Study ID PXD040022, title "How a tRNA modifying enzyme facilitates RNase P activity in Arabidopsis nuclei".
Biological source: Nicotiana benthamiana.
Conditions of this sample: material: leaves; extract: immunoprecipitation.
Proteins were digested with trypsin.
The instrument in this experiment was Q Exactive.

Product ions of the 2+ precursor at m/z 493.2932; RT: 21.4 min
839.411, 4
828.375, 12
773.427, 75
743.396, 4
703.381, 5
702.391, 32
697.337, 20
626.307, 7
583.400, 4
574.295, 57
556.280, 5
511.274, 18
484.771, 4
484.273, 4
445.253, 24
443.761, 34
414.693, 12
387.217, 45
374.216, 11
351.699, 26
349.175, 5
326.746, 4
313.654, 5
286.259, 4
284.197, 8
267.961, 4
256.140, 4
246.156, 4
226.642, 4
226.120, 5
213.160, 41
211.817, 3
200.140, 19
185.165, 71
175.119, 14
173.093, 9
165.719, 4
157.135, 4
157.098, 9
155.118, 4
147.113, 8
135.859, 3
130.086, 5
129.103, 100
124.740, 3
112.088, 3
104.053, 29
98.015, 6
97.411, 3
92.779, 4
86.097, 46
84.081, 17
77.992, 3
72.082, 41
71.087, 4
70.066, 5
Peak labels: [(175.12, "y1 +R"), (374.22, "y3 +AQ"), (445.25, "y4 +A"), (574.30, "y5 +E"), (702.39, "y6 +K"), (351.70, "y6^2"), (773.43, "y7 +A"), (387.22, "y7^2"), (443.76, "y8^2 +L"), (213.16, "b2 +VL"), (284.20, "b3 +A"), (556.28, "y5-H2O"), (185.17, "a2"), (200.14, "int. AK"), (72.08, "imm(V)"), (84.08, "imm(K-NH3)"), (86.10, "imm(L/I)"), (112.09, "imm(R-NH3)")]
Likeliest peptide: VLAKEAAQR (very strong, 98%)
Mods: none
Elemental formula: C42H76N14O13
Calculated mass: 984.5716 Da
Mass error: +0.2 ppm
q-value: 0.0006